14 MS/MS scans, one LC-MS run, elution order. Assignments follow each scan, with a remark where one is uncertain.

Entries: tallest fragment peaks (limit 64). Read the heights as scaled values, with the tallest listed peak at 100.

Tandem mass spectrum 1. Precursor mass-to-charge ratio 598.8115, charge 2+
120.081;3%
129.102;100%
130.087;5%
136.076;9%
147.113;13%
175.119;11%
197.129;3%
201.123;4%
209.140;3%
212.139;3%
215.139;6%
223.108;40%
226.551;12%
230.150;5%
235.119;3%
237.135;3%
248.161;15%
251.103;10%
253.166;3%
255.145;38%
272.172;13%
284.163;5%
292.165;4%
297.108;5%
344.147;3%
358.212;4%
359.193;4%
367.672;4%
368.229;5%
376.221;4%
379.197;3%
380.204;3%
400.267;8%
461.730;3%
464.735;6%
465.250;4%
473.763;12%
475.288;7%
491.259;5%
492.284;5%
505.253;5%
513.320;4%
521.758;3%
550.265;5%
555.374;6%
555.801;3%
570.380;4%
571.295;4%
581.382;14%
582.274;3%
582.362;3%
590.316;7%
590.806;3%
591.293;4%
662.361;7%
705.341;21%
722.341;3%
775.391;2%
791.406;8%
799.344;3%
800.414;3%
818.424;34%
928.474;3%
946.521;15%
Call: SYKIDDVQTK [confident, 99%]
Chemical formula: C52H85N13O19 | Calculated monoisotopic mass: 1195.6085 Da | Mass error: -0.0 ppm | Explained intensity: 58% | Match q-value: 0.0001
Interpreted peaks:
129.102,y1-18
130.087,y1-17
136.076,immonium Y
147.113,y1
223.108,a2
230.150,y2-18
248.161,y2
251.103,b2
344.147,int(IDD)
358.212,y3-18
359.193,y3-17
376.221,y3
379.197,b3
465.250,y8-17^2
473.763,y8^2
475.288,y4
492.284,b4
590.316,y5
705.341,y6
722.341,b6
800.414,y7-18
818.424,y7
946.521,y8

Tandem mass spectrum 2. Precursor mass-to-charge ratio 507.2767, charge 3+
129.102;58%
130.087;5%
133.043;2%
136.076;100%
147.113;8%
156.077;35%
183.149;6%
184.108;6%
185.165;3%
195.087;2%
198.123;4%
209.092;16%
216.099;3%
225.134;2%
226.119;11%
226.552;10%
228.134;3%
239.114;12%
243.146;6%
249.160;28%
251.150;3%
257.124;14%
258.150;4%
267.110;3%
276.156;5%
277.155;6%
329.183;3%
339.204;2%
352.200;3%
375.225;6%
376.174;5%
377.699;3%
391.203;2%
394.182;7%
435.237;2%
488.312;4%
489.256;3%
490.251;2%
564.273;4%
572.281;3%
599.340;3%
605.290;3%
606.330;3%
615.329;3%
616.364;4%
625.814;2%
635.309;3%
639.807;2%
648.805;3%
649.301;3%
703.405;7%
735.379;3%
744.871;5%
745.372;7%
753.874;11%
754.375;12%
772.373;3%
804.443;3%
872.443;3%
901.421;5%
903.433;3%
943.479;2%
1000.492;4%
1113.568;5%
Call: KVIC[Carbamidomethyl]GGTTSQIVEK [probable, 90%]
Chemical formula: C64H114N18O22S | Calculated monoisotopic mass: 1518.8076 Da | Mass error: +0.5 ppm | Explained intensity: 23% | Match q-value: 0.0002
Interpreted peaks:
129.102,y1-18
130.087,y1-17
133.043,immonium C(cam)
147.113,y1
251.150,b4^2
258.150,y2-18
276.156,y2
352.200,y6^2
375.225,y3
488.312,y4
599.340,y5-17
615.329,b6
616.364,y5
703.405,y6
804.443,y7

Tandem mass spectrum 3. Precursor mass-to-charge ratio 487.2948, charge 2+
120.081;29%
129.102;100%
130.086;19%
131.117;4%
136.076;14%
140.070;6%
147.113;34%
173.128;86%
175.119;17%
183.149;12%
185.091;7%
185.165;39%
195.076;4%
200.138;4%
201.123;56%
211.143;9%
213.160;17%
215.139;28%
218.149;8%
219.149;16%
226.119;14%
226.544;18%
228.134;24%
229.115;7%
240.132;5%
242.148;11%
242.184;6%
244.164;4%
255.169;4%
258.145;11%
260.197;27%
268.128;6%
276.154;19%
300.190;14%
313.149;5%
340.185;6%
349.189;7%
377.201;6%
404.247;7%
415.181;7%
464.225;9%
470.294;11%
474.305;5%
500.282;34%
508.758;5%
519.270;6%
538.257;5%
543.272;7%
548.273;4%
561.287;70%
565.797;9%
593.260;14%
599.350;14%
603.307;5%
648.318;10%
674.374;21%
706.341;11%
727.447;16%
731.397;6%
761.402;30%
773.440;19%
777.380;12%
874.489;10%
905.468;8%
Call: VFKVPIDR [probable, 90%]
Chemical formula: C46H76N12O11 | Calculated monoisotopic mass: 972.5757 Da | Mass error: -0.6 ppm | Explained intensity: 12% | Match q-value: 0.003
Interpreted peaks:
120.081,immonium F
175.119,y1
219.149,a2
474.305,b4
500.282,y4
599.350,y5
727.447,y6
Probably co-isolated: QTTPQKAIEDMAK, charge 3, m/z 487.58; its peaks: y1 147.113, y2 218.149, y3 349.189, y5 593.260, y6 706.341, y7 777.380, y8 905.468

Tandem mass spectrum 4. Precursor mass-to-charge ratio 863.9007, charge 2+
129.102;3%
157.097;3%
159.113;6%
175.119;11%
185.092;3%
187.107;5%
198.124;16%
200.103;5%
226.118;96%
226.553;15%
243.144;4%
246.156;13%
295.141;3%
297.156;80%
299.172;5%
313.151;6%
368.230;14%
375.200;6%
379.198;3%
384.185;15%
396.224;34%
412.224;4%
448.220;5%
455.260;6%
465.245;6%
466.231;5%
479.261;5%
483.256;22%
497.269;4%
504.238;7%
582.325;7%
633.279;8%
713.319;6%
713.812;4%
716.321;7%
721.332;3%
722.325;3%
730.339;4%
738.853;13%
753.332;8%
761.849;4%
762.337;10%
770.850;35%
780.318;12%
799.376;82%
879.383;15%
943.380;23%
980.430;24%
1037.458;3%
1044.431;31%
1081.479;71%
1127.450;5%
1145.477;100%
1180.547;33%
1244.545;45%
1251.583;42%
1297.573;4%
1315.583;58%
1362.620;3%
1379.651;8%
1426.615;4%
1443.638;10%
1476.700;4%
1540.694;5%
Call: VSPQAVTTYM[Oxidation]EEEAR [confident, 99%]
Chemical formula: C72H115N19O28S | Calculated monoisotopic mass: 1725.7880 Da | Mass error: -0.6 ppm | Explained intensity: 85% | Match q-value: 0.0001
Interpreted peaks:
157.097,int(SP-28)
159.113,a2
175.119,y1
185.092,int(SP)
187.107,b2
198.124,int(PQ-28)
200.103,int(QA)
226.118,int(PQ)
246.156,y2
295.141,int(SPQ-18)
297.156,int(PQA)
299.172,int(QAV)
313.151,int(SPQ)
375.200,y3
384.185,int(SPQA)
396.224,int(PQAV)
455.260,a5
465.245,b5-18
466.231,b5-17
483.256,b5
497.269,int(PQAVT)
504.238,y4
582.325,b6
633.279,y5
713.319,y12-18^2
713.812,y12-17^2
716.321,y6-64
722.325,y12^2
738.853,y13-64^2
761.849,y13-18^2
762.337,y13-17^2
770.850,y13^2
780.318,y6
879.383,y7-64
943.380,y7
980.430,y8-64
1044.431,y8
1081.479,y9-64
1145.477,y9
1180.547,y10-64
1244.545,y10
1251.583,y11-64
1297.573,y11-18
1315.583,y11
1379.651,y12-64
1426.615,y12-17
1443.638,y12
1476.700,y13-64
1540.694,y13

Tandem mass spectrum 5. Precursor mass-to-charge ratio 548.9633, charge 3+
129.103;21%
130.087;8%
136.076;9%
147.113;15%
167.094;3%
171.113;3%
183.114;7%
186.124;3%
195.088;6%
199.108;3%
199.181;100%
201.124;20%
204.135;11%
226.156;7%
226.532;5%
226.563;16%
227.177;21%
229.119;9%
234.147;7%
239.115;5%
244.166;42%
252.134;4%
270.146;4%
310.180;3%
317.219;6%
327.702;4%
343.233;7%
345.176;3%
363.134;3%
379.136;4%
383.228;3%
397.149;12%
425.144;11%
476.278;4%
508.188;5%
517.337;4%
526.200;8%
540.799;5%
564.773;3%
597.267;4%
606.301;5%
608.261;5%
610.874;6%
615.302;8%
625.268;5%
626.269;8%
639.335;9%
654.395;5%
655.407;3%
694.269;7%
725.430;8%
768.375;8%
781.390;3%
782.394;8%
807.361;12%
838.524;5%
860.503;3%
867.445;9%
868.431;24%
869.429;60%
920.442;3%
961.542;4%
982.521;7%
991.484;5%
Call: DDGHPTAIIAHTVIGK [confident, 99%]
Chemical formula: C72H117N21O23 | Calculated monoisotopic mass: 1643.8631 Da | Mass error: +3.0 ppm | Explained intensity: 25% | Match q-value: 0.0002
Interpreted peaks:
129.103,y1-18
130.087,y1-17
147.113,y1
186.124,y2-18
204.135,y2
317.219,y3
327.702,y6^2
397.149,a4
425.144,b4
517.337,y5
564.773,b11^2
606.301,b12-18^2
610.874,y12^2
615.302,b12^2
654.395,y6
694.269,b7
725.430,y7
807.361,b8
838.524,y8
920.442,b9
991.484,b10

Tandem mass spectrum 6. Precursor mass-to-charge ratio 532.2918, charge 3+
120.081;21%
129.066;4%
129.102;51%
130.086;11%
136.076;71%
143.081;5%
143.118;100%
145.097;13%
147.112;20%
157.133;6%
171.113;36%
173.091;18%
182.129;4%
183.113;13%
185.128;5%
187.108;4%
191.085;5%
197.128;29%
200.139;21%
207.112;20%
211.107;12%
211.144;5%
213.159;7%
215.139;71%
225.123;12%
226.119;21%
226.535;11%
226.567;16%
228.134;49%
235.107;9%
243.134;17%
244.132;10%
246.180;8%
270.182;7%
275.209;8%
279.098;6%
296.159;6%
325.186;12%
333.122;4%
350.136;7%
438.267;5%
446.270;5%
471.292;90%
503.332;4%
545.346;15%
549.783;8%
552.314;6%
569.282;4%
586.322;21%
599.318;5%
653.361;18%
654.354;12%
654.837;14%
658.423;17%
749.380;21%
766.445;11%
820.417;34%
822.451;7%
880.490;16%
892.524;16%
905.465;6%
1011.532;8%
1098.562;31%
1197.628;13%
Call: GIVQVSMNLTNYKK [confident, 99%]
Chemical formula: C70H119N19O21S | Calculated monoisotopic mass: 1593.8549 Da | Mass error: -0.8 ppm | Explained intensity: 39% | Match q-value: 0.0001
Interpreted peaks:
129.102,y1-18
130.086,y1-17
136.076,immonium Y
143.118,a2
147.112,y1
171.113,b2
270.182,b3
275.209,y2
333.122,int(SMN)
438.267,y3
549.783,y9^2
552.314,y4
599.318,y10^2
653.361,y5
654.837,y11-17^2
766.445,y6
880.490,y7
1011.532,y8
1098.562,y9
1197.628,y10

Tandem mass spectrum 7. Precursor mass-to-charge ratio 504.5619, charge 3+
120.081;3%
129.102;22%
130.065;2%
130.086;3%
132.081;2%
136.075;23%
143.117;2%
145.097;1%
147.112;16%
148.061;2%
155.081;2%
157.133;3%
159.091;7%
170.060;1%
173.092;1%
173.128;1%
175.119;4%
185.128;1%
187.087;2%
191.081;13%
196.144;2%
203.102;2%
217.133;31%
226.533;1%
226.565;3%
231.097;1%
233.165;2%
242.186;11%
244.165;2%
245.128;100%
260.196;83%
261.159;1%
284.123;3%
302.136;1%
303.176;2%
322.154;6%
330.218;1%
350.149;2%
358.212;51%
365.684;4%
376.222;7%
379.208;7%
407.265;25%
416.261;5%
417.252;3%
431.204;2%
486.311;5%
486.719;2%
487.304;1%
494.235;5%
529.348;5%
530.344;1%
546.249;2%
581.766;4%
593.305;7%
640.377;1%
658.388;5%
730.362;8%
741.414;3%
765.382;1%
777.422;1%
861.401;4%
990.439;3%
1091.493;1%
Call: YWATEMHVDGFR [confident, 99%]
Chemical formula: C69H94N18O19S | Calculated monoisotopic mass: 1510.6663 Da | Mass error: -1.6 ppm | Explained intensity: 18% | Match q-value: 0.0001
Interpreted peaks:
120.081,immonium F
136.075,immonium Y
159.091,immonium W
175.119,y1
322.154,a2
350.149,b2
365.684,y6^2
379.208,y3
431.204,y7^2
486.719,y8-18^2
494.235,y4
546.249,y9^2
581.766,y10^2
593.305,y5
730.362,y6
861.401,y7
990.439,y8
1091.493,y9
Probably co-isolated: ALEKVEALEIIQR, charge 3, m/z 504.63; its peaks: b2 185.128, y2 303.176, y3 416.261, y4 529.348, y5 658.388, b7 741.414

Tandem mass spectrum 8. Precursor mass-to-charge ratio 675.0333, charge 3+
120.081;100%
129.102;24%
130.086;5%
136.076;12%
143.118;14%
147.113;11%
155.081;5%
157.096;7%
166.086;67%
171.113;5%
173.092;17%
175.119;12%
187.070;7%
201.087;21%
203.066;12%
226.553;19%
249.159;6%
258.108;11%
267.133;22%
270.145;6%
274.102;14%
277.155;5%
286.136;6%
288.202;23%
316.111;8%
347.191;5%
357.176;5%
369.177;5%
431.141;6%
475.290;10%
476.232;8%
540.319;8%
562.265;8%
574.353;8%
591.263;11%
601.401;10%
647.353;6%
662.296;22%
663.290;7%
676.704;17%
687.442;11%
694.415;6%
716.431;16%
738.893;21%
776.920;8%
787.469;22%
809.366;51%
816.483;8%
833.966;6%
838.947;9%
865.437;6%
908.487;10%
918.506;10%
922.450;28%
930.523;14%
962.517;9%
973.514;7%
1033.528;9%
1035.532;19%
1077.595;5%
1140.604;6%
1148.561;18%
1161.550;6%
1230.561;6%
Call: VGEALGEVKFKDFSIDLR [probable, 90%]
Chemical formula: C92H147N23O28 | Calculated monoisotopic mass: 2022.0786 Da | Mass error: -0.3 ppm | Explained intensity: 24% | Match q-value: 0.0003
Interpreted peaks:
120.081,immonium F
129.102,a2
157.096,b2
175.119,y1
258.108,int(GEA)
286.136,b3
288.202,y2
357.176,b4
833.966,y14^2
865.437,y7
962.517,y17^2
1140.604,y9
Probably co-isolated: SDAFNEIVTNLK, charge 2, m/z 675.85; its peaks: y1 147.113, b2 203.066, b3 274.102, y4 475.290, y5 574.353, y6 687.442, y7 816.483, y8 930.523, y9 1077.595

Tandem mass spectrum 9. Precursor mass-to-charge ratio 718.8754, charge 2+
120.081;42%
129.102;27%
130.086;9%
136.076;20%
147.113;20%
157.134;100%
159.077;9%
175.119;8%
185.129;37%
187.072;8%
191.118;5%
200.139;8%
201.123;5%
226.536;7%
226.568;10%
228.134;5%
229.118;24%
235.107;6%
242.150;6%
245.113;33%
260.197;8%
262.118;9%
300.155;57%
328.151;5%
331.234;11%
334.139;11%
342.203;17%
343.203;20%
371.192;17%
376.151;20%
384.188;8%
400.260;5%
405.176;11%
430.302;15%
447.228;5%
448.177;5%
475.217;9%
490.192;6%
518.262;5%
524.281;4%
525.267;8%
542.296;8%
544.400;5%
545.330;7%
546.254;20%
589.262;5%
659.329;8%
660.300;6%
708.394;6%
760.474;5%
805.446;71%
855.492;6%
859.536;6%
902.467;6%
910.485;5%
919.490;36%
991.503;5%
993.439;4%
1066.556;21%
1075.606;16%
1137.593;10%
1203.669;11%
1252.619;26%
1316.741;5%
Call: AIDAFNPYDVAIK [confident, 99%]
Chemical formula: C67H101N15O20 | Calculated monoisotopic mass: 1435.7347 Da | Mass error: +1.1 ppm | Explained intensity: 73% | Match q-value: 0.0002
Interpreted peaks:
120.081,immonium F
129.102,y1-18
130.086,y1-17
136.076,immonium Y
147.113,y1
157.134,a2
159.077,int(DA-28)
185.129,b2
187.072,int(DA)
201.123,int(ID-28)
229.118,int(ID)
260.197,y2
262.118,int(FN)
300.155,b3
331.234,y3
334.139,int(DAF)
371.192,b4
376.151,int(PYD)
430.302,y4
447.228,int(IDAF)
475.217,int(PYDV)
490.192,int(NPYD)
518.262,b5
525.267,y9-17^2
545.330,y5
546.254,int(PYDVA)
708.394,y6
805.446,y7
902.467,y8-17
919.490,y8
1066.556,y9
1137.593,y10
1252.619,y11

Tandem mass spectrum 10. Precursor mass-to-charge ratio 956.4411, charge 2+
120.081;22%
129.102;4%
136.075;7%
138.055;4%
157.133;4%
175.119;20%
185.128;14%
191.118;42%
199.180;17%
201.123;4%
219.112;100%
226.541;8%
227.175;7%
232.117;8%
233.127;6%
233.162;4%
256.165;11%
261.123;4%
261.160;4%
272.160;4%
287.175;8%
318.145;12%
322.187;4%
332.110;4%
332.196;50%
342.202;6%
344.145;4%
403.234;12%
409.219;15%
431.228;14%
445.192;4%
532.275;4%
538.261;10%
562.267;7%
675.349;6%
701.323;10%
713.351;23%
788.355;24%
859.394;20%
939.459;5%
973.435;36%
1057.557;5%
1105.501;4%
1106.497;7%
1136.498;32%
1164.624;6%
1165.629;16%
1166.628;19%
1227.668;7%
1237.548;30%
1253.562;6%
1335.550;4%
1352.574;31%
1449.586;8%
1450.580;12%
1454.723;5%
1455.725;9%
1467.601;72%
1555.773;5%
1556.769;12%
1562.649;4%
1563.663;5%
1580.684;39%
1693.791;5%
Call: AFIIDDTYNASYESFR [confident, 99%]
Chemical formula: C87H122N20O29 | Calculated monoisotopic mass: 1910.8687 Da | Mass error: -0.5 ppm | Explained intensity: 70% | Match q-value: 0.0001
Interpreted peaks:
120.081,immonium F
136.075,immonium Y
175.119,y1
191.118,a2
199.180,int(II-28)
219.112,b2
227.175,int(II)
261.160,int(FI)
322.187,y2
332.110,int(DDT)
332.196,b3
342.202,int(IID)
344.145,int(IDD)
409.219,y3
445.192,int(IDDT)
538.261,y4
701.323,y5
788.355,y6
859.394,y7
973.435,y8
1136.498,y9
1237.548,y10
1335.550,y11-17
1352.574,y11
1449.586,y12-18
1450.580,y12-17
1467.601,y12
1563.663,y13-17
1580.684,y13

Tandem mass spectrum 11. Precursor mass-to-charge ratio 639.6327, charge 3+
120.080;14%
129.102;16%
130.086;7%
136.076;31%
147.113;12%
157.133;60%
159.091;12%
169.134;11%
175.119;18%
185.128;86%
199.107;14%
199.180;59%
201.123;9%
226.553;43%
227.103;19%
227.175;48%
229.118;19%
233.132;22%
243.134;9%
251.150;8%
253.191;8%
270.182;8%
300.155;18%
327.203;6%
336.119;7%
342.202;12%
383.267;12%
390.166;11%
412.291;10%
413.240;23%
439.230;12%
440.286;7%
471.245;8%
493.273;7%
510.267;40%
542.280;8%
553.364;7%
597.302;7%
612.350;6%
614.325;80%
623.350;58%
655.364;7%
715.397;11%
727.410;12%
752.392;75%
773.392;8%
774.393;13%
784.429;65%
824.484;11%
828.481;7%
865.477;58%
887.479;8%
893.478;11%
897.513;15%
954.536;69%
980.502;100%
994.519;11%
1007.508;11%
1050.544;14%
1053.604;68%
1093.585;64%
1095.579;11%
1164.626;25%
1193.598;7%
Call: M[Oxidation]INGEYWDDVDRIFK [possible, 60%]
Interpreted peaks:
120.080,immonium F
129.102,y1-18
130.086,y1-17
136.076,immonium Y
147.113,y1
159.091,immonium W
233.132,a2
597.302,y9^2
1007.508,y8
1193.598,y9
Probably co-isolated: LALDLEIATYR, charge 2, m/z 639.36; its peaks: y1 175.119, b2 185.128, b4 413.240, y3 439.230, y4 510.267, y5 623.350, b6 655.364, y6 752.392, y7 865.477, y8 980.502, y9 1093.585, y10 1164.626

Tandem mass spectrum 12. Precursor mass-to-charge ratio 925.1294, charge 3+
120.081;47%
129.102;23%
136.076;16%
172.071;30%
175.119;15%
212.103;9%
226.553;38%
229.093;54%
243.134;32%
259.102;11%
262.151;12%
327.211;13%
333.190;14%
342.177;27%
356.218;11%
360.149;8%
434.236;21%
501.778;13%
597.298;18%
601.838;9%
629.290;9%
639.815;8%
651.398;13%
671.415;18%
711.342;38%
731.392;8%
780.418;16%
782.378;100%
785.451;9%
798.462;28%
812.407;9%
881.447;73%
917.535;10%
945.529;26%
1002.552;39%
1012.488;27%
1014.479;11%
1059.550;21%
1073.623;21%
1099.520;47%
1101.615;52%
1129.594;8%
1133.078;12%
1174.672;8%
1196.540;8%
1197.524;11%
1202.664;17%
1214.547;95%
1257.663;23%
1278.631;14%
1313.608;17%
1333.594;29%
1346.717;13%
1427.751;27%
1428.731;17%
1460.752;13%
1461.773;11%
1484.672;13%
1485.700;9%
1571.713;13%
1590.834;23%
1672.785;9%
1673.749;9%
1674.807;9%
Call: LGRPNLFFGVTSGNVDSMVANYTASR [confident, 99%]
Chemical formula: C121H189N35O38S | Calculated monoisotopic mass: 2772.3653 Da | Mass error: +0.4 ppm | Explained intensity: 66% | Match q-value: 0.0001
Interpreted peaks:
120.081,immonium F
136.076,immonium Y
172.071,int(GN)
175.119,y1
212.103,int(PN)
259.102,int(SGN)
262.151,y2
327.211,b3
333.190,y3
360.149,int(TSGN)
434.236,y4
501.778,b9^2
597.298,y5
601.838,b11^2
651.398,b6
711.342,y6
780.418,b15^2
782.378,y7
798.462,b7
881.447,y8
917.535,a8
945.529,b8
1002.552,b9
1012.488,y9
1073.623,a10
1099.520,y10
1101.615,b10
1174.672,a11
1196.540,y11-18
1197.524,y11-17
1202.664,b11
1214.547,y11
1313.608,y12
1346.717,b13
1460.752,b14
1484.672,y14
1571.713,y15

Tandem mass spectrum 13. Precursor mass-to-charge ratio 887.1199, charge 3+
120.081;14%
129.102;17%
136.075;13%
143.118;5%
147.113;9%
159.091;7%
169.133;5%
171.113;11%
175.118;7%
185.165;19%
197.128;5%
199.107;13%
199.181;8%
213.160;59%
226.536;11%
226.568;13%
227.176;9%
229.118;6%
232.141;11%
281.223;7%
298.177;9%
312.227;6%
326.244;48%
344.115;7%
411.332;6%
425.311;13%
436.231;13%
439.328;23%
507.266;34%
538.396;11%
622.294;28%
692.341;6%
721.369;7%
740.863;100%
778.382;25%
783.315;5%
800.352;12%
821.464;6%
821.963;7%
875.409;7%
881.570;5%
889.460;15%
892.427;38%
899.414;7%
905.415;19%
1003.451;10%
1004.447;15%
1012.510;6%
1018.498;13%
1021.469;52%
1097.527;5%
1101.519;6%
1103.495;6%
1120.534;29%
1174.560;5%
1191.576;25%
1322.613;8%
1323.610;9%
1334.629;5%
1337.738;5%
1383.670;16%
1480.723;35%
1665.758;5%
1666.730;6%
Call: VLIIVGGTQINNDMAVENGVDAGFGR [confident, 99%]
Chemical formula: C114H187N33O38S | Calculated monoisotopic mass: 2658.3435 Da | Mass error: -2.1 ppm | Explained intensity: 55% | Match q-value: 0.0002
Interpreted peaks:
120.081,immonium F
143.118,int(AV-28)
171.113,int(AV)
175.118,y1
185.165,a2
199.181,int(LI-28)
213.160,b2
227.176,int(LI)
229.118,int(VE)
232.141,y2
326.244,b3
411.332,a4
436.231,y4
439.328,b4
507.266,y5
538.396,b5
622.294,y6
721.369,y7
778.382,y8
875.409,y9-17
892.427,y9
1003.451,y10-18
1021.469,y10
1120.534,y11
1174.560,y12-17
1191.576,y12
1322.613,y13
1323.610,y13 iso1
1337.738,b13

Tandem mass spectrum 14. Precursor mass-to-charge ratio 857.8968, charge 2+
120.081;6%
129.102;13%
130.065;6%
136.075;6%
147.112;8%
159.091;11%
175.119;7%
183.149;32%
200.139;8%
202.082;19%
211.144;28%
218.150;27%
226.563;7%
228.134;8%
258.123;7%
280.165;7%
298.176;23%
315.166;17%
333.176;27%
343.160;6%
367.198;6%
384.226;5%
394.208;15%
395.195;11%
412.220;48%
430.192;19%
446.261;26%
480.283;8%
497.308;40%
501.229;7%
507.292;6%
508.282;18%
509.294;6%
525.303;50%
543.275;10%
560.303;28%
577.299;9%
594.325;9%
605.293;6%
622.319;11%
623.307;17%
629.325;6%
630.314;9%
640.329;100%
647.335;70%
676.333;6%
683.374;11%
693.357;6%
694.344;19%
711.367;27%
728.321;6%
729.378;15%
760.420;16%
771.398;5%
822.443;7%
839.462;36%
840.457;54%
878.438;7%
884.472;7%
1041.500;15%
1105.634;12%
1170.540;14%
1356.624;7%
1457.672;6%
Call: WATWEYFNELEAR [probable, 90%]
Chemical formula: C81H107N19O23 | Calculated monoisotopic mass: 1713.7787 Da | Mass error: +0.2 ppm | Explained intensity: 8% | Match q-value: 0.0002
Interpreted peaks:
120.081,immonium F
136.075,immonium Y
159.091,immonium W
175.119,y1
258.123,b2
878.438,y7
1041.500,y8
1170.540,y9
1356.624,y10
1457.672,y11

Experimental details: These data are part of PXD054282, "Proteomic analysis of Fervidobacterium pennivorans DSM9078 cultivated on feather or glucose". Taxonomy: Fervidobacterium pennivorans DSM 9078. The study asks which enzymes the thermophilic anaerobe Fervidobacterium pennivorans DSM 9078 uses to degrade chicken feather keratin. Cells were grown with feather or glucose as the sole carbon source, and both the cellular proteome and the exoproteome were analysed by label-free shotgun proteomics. Sample details: strain: DSM 9078; genome: CP003260. Proteolysis was carried out with trypsin. Analysis was carried out on Orbitrap Exploris 480.